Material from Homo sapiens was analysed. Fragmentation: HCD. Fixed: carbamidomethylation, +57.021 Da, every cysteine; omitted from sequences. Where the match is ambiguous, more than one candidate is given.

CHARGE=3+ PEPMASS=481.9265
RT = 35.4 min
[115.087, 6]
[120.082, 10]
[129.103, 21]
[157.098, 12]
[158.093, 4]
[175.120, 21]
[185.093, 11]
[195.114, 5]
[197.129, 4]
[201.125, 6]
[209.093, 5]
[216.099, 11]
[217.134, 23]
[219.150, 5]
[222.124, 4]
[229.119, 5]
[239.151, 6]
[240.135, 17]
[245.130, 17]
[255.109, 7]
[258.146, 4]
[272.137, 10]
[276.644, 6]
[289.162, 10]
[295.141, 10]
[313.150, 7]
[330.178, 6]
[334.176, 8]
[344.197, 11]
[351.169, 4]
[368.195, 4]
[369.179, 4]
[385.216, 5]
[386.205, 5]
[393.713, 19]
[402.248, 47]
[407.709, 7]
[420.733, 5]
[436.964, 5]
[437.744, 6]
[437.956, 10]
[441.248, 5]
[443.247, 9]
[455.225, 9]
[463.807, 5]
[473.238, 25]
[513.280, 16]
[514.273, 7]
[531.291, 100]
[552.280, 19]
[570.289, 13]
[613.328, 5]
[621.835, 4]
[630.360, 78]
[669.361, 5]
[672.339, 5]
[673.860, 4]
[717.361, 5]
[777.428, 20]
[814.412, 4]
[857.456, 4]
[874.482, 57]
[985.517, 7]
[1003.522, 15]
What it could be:
1. PSQKEPFVELNR (99%)
PTMs: none | Calculated monoisotopic mass: 1442.7518 Da | Precursor error: +4.1 ppm | Intensity explained: 80% | Bonds covered: 11 of 11 | Protein: E3 ubiquitin-protein transferase RMND5A (RMND5A, Q9H871) | Location: 148-159 | Species: Homo sapiens | Neutral mass: 1442.758 Da | Order not shown by the fragments: none
Labelled peaks:
- 175.120: y1 +R
- 289.162: y2 +N
- 402.248: y3 +L
- 531.291: y4 +E
- 630.360: y5 +V
- 777.428: y6 +F
- 874.482: y7 +P
- 437.744: y7++
- 1003.522: y8 +E
- 673.860: y11++ +SQK
- 185.093: b2 +PS
- 313.150: b3 +Q
- 441.248: b4 +K
- 570.289: b5 +E
- 334.176: b6++ +P
- 814.412: b7 +F
- 407.709: b7++
- 158.093: y1-NH3
- 272.137: y2-NH3
- 513.280: y4-H2O
- 613.328: y5-NH3
- 857.456: y7-NH3
- 985.517: y8-H2O
- 621.835: y10-NH3++
- 295.141: b3-H2O
- 552.280: b5-H2O
- 276.644: b5-H2O++
- 157.098: a2
- 201.125: internal VE-CO
- 216.099: internal SQ
- 217.134: internal PF-CO
- 229.119: internal VE
- 240.135: internal KE-H2O
- 245.130: internal PF
- 258.146: internal KE
- 344.197: internal SQK
- 368.195: internal QKE-H2O
- 386.205: internal QKE
- 473.238: internal SQKE
- 120.082: immonium F